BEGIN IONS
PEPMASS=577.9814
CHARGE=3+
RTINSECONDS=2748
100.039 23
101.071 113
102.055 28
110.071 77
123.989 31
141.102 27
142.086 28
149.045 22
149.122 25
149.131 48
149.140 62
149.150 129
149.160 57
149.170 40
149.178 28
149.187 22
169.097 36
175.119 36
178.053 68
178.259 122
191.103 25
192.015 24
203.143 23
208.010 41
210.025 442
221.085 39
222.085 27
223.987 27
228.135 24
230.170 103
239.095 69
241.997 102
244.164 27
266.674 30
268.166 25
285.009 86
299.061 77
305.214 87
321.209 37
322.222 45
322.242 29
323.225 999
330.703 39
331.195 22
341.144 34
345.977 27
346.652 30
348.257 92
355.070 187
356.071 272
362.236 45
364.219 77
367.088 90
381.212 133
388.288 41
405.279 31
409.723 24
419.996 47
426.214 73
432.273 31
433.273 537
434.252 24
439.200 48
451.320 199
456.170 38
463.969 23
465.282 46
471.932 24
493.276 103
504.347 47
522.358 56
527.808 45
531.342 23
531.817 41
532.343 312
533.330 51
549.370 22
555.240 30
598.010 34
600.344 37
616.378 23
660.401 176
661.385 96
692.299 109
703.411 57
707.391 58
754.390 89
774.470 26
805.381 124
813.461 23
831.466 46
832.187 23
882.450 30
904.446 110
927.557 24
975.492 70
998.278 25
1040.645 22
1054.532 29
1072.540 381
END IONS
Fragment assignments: 191.103 y2 +TA, 456.170 y4 +D(+21.98)Q, 555.240 y5 +V, 692.299 y6 +H, 346.652 y6++, 805.381 y7 +L, 904.446 y8 +V, 975.492 y9 +A, 1072.540 y10 +P, 433.273 b1 +(+304.21)-Q, 532.343 b2 +V, 660.401 b3 +Q, 927.557 b6 +PAV, 1040.645 b7 +L, 707.391 b10++ +HVD(+21.98), 1054.532 y10-H2O, 405.279 a1, 504.347 a2, 268.166 int. PAV, 101.071 Imm-Q, 110.071 Imm-H, 305.214 cleaved tag
Best candidate: (+304.21)-QVQPAVLHVDQTA, carrying a sodium ion in place of a proton (+21.982 Da) at an undetermined site (fairly confident)
Source protein: Caveolae-associated protein 2 (Cavin2, Q63918) | Position in protein: 406-418

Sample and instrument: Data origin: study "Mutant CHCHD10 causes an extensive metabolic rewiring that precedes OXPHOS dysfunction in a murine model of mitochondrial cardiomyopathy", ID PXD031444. Species sampled: Mus musculus. Conditions of this sample: material: heart. The peptides result from digestion with trypsin. Instrument: Orbitrap Fusion Lumos (fragmentation by HCD).